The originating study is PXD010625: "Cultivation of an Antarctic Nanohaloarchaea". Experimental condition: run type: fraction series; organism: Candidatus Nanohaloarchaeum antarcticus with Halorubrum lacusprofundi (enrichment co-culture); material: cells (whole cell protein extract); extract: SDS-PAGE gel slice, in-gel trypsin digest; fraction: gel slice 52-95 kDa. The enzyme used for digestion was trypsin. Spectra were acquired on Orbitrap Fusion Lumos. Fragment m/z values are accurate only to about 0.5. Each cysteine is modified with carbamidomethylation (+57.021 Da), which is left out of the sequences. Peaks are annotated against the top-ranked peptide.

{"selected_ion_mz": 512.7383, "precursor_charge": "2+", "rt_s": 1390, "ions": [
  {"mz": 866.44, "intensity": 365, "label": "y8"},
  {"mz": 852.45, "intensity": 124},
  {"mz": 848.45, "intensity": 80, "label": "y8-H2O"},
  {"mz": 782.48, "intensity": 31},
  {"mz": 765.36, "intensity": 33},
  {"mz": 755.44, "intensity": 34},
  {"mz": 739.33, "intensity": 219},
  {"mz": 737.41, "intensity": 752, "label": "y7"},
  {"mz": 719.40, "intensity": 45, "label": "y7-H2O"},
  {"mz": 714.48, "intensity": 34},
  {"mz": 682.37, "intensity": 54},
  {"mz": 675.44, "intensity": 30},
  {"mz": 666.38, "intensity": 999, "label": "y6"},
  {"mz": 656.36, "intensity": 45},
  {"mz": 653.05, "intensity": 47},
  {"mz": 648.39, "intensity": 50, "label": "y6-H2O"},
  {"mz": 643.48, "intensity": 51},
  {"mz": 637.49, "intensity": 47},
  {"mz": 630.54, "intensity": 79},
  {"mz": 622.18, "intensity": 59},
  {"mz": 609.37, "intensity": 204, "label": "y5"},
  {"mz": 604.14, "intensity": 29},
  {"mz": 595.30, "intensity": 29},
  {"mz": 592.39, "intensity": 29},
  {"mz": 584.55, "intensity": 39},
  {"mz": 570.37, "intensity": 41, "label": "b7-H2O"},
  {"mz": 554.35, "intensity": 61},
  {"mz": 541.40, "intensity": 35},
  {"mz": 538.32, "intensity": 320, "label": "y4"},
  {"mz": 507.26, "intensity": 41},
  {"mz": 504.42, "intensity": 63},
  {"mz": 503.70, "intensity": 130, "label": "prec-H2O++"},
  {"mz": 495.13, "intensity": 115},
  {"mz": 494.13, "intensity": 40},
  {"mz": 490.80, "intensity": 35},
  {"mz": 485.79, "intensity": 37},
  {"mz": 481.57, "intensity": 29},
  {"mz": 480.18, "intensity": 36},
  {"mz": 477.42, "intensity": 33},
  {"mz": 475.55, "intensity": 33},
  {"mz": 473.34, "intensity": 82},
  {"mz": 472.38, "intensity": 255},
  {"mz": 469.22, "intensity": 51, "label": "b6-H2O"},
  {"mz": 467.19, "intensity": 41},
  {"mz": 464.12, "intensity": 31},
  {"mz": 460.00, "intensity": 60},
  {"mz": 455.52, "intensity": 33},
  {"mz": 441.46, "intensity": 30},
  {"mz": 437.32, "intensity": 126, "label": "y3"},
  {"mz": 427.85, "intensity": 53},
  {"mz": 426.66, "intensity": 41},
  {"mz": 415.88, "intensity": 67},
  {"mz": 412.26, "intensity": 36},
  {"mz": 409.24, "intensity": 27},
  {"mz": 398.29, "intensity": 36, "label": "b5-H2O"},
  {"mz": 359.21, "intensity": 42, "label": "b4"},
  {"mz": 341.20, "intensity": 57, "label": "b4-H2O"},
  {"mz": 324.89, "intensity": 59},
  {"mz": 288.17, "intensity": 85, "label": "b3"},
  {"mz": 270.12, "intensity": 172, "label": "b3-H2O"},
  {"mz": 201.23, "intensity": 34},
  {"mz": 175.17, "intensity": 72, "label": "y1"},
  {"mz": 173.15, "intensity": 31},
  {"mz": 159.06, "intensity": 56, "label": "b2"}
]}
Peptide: GTEAGATFDR, probability 99%
Elemental formula: C42H65N13O17
Precursor error: -0.1 ppm
Explained intensity: 60%
Backbone bonds with an ion: 7 of 9
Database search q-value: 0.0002
Observed mass: 1023.462 Da
Order taken from the database: G1-T2, F8-D9